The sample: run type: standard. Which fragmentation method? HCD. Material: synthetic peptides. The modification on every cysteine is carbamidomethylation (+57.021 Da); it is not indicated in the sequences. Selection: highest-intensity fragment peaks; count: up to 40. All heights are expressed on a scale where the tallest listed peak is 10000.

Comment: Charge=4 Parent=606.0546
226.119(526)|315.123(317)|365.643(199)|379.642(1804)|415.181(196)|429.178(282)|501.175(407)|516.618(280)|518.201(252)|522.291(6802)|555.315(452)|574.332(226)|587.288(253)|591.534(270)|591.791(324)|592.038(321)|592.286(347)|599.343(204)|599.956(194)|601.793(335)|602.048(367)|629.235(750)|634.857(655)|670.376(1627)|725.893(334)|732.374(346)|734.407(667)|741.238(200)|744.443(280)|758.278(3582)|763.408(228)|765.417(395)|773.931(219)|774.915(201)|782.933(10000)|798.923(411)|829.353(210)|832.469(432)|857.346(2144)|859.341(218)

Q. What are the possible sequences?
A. PEGGCQEVPQAASKTHGLLQASR (99%)

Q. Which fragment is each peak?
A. 226.119 = PQ internal, 501.175 = b5, 522.291 = y15^3, 555.315 = y16^3, 574.332 = y5, 599.343 = y11^2, 601.793 = precursor-NH3^4, 602.048 = precursor-NH3^4+i, 629.235 = b6, 634.857 = y12^2, 670.376 = y13^2, 725.893 = y14-NH3^2, 732.374 = y21^3, 734.407 = y14^2, 744.443 = y7, 758.278 = b7, 773.931 = y15-H2O^2, 782.933 = y15^2, 829.353 = a8, 832.469 = y16^2, 857.346 = b8

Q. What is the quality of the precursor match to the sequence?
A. Taking 606.0539 as the calculated m/z, the error equals +1.1 ppm.